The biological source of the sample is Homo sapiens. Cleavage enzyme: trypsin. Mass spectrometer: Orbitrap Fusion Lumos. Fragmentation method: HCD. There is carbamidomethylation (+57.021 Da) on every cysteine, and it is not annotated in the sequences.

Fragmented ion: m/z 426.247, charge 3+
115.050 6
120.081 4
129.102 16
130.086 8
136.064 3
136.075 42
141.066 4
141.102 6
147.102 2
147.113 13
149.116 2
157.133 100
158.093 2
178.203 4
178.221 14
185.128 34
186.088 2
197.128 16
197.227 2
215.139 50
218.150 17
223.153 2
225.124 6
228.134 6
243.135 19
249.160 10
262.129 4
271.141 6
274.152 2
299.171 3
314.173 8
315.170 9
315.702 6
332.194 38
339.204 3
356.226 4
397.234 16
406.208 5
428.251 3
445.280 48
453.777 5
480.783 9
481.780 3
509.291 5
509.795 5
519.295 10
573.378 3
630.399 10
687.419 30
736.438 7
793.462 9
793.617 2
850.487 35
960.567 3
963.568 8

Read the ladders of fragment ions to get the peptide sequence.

Neutral mass 1275.719 Da (precursor m/z 426.247, 3+).

The y series goes from the C-terminus, and its starting value is water plus a proton (19.018):
y1 147.113: +128.095 = K
y2 218.150: +71.037 = A
y3 332.194: +114.044 = N
y4 445.280: +113.086 = L/I
y ion 687.419: +242.139 = possibly E + L/I, or K + N (order not shown)
y ion 850.487: +163.068 = Y
y ion 963.568: +113.081 = L/I
From the final y ion to the whole peptide (MH+): 313.16 = an unassigned stretch

Take a proton (1.007) as the start and read the b series from the N-terminus:
b2 185.128: +184.121 = possibly A + L/I (order not shown)
b3 314.173: +129.045 = E

Sequence with mass gaps: [184.121 Da]ELY[242.139 Da]LNAK. I and L are not distinguished.

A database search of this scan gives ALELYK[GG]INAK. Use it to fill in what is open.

184.121 = AL (calculated 184.121)
242.139 = K[GG] (calculated 242.138)
Total: 1275.719 Da calculated, 1275.719 Da from the precursor.

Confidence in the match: firm
Labelled peaks: y1 147.113 | y2 218.150 | y3 332.194 | y4 445.280 | y5 687.419 | y6 850.487 | y7 963.568 | b2 185.128 | b3 314.173 | y1-H2O 129.102 | y1-NH3 130.086 | y3-NH3 315.170 | y4-NH3 428.251 | a2 157.133 | NA-CO internal 158.093 | NA internal 186.088 | LE-CO internal 215.139 | LE-H2O internal 225.124 | IN internal 228.134 | LE internal 243.135 | INA internal 299.171 | YK[GG] internal 406.208 | LYK[GG] internal 519.295 | immonium Y 136.075